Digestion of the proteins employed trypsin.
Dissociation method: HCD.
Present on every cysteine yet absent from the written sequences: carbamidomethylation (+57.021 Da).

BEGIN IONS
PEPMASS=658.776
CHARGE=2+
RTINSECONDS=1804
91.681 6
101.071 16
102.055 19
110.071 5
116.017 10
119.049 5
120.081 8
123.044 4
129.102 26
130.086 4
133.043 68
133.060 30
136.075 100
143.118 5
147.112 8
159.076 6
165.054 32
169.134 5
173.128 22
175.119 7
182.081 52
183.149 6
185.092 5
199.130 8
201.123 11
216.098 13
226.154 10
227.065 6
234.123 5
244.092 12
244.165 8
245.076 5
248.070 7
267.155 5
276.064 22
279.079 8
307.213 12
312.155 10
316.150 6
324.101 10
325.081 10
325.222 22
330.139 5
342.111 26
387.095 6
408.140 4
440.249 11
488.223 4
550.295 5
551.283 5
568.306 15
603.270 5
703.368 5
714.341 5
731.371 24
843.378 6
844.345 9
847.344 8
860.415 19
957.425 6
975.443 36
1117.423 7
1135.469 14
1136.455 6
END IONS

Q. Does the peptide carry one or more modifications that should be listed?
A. No.

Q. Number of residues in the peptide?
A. 10 residues.

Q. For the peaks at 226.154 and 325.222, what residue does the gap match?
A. Difference 99.068, in line with valine (V) (residue mass 99.068).

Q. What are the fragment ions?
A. y1 +Y = 182.081, y2 +C = 342.111, b2 +KP = 226.154, b3 +V = 325.222, b4 +D = 440.249, b5 +Q = 568.306, b6 +Y = 731.371, b7 +E = 860.415, b8 +D = 975.443, b8++ = 488.223, b9 +C = 1135.469, y2-H2O = 324.101, b3-H2O = 307.213, b5-H2O = 550.295, b5-NH3 = 551.283, b6-NH3 = 714.341, b7-NH3 = 843.378, b8-H2O = 957.425, internal DQ-CO = 216.098, internal ED-H2O = 227.065, internal DQ = 244.092, internal ED = 245.076, internal DC-CO = 248.070, internal DC = 276.064, internal PVD = 312.155, internal YED = 408.140, imm Q = 101.071, imm E = 102.055, imm C(cam) = 133.043, imm Y = 136.075

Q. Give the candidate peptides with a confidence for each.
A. KPVDQYEDCY
Estimated confidence: 99%